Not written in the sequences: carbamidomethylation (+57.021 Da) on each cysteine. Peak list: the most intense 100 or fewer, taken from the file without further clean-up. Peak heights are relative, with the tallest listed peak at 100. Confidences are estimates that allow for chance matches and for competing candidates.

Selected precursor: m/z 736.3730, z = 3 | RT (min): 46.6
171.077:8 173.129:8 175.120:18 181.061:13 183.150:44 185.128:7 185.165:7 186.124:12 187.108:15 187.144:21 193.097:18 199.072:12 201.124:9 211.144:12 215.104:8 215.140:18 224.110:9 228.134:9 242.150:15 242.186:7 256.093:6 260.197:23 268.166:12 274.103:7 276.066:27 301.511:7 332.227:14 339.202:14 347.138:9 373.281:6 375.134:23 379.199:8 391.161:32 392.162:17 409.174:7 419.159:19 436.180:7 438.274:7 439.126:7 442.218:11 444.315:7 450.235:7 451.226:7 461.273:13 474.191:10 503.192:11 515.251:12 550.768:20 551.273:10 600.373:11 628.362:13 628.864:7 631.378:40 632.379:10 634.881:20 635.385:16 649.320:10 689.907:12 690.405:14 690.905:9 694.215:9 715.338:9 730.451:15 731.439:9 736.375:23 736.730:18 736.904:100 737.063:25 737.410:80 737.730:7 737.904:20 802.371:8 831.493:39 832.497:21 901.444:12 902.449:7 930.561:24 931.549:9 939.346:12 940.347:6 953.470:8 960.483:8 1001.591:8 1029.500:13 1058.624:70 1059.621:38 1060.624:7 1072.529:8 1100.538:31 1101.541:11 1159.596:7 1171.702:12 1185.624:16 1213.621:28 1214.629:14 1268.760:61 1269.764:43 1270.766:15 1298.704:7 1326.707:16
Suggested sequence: ESGYCDVQPIGAVTVGLEGKK
Estimated confidence: 99%
Modified residues: only the fixed ones | Molecular formula: C95H155N25O33S | Precursor mass error: +1.4 ppm | Bonds covered: 11 of 20 | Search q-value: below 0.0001 | Protein's organism: Streptomyces peucetius | Neutral mass: 2206.097 Da
Annotation:
- b2-H2O, 199.072
- internal GAV, 228.134
- internal IGA, 242.150
- b3-H2O, 256.093
- internal PIG, 268.166
- b3, 274.103
- y3, 332.227
- internal QPI, 339.202
- internal CDV, 375.134
- b4-H2O, 419.159
- internal VQPI, 438.274
- internal YCD, 439.126
- y4, 461.273
- internal CDVQ, 503.192
- y6, 631.378
- y6 iso1, 632.379
- y13^2+, 634.881
- y13^2+ iso1, 635.385
- y14-H2O^2+, 689.907
- y14-NH3^2+, 690.405
- y14-NH3^2+ iso1, 690.905
- b6-H2O, 694.215
- y7, 730.451
- precursor^3+, 736.375
- y8, 831.493
- y8 iso1, 832.497
- y9, 930.561
- b8, 939.346
- b8 iso1, 940.347
- y10, 1001.591
- y11, 1058.624
- y11 iso1, 1059.621
- y11 iso2, 1060.624
- y12, 1171.702
- y13, 1268.760
- y13 iso1, 1269.764
- y13 iso2, 1270.766
Probably mixed in: SRDDLQSVQALLK, charge 2, m/z 736.91; its peaks: y2 260.197, y3 373.281, y4 444.315, b4 474.191, b6 715.338, b7 802.371, b9 1029.500, b10 1100.538, b11 1213.621, b12 1326.707

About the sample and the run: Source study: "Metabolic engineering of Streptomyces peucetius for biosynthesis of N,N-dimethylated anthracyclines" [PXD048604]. organism=Streptomyces peucetius subsp. caesius. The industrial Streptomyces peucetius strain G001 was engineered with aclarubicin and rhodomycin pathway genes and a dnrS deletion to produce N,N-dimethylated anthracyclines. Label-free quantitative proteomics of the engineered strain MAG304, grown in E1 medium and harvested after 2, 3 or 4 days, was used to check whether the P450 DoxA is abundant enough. Peptides were generated by digestion with trypsin. These are HCD spectra acquired on Q Exactive HF.